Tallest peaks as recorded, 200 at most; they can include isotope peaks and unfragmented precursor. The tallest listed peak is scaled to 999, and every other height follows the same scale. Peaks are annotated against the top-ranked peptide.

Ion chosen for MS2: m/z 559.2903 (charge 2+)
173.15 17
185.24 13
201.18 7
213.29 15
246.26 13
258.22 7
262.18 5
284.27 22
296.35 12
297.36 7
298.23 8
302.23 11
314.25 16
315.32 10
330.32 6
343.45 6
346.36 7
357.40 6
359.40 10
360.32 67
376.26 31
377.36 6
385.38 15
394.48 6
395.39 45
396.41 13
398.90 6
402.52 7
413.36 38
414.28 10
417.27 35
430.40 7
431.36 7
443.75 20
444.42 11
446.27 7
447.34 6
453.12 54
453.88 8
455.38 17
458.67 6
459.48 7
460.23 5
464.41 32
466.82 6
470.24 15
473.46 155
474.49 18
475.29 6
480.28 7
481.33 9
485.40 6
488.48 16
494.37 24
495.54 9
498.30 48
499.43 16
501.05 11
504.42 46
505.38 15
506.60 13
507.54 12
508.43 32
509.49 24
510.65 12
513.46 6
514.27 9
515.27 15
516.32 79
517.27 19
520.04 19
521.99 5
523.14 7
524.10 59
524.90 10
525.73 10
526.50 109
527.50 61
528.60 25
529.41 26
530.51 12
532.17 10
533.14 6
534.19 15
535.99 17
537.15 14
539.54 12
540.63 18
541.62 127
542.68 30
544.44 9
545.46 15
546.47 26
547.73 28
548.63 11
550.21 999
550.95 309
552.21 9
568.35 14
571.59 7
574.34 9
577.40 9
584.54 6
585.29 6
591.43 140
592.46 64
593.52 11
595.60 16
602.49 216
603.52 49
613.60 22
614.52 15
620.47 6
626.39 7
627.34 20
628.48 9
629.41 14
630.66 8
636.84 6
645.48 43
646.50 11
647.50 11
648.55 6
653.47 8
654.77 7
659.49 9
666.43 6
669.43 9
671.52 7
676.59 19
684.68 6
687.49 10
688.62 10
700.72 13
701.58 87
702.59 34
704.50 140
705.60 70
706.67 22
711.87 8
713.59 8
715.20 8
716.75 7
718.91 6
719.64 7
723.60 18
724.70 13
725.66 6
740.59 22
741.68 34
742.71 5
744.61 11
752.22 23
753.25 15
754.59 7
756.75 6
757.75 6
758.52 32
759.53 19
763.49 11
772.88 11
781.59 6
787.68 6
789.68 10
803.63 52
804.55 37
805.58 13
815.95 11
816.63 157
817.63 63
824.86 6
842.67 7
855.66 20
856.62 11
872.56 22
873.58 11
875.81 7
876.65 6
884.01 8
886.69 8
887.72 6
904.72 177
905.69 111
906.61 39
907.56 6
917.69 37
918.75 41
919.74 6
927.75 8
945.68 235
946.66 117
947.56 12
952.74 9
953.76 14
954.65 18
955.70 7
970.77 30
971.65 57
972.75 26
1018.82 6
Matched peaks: b3-H2O+ at 284.27 | y3+ at 360.32 | b4+ at 417.27 | y4+ at 473.46 | y4+ iso1 at 474.49 | b5-H2O+ at 498.30 | b5-H2O+ iso1 at 499.43 | b5+ at 516.32 | b5+ iso1 at 517.27 | precursor-H2O++ at 550.21 | y5+ at 602.49 | y5+ iso1 at 603.52 | b6-H2O+ at 627.34 | b6-H2O+ iso1 at 628.48 | b6+ at 645.48 | b6+ iso1 at 646.50 | y6+ at 701.58 | y6+ iso1 at 702.59 | b7+ at 758.52 | b7+ iso1 at 759.53 | y7+ at 816.63 | y7+ iso1 at 817.63 | b8+ at 872.56 | b8+ iso1 at 873.58 | y8+ at 945.68 | y8+ iso1 at 946.66 | b9+ at 971.65 | b9+ iso1 at 972.75
Peptide: ATEDVELNVK
P(correct): 99%
Mass error: -0.2 ppm
Bond coverage: 8 of 9
Measured neutral mass: 1116.566 Da
Residues whose order the peaks leave open: A1-T2

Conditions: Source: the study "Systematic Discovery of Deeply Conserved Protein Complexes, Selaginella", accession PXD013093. Sample organism: Selaginella moellendorffii. Sample details: run type: fraction series; material: green tissue; extract: native protein extract, size exclusion chromatography; fraction: SEC fraction 04. The digestion used trypsin. Note that the instrument was Orbitrap Fusion Lumos. Fragment tolerance: 0.5 m/z.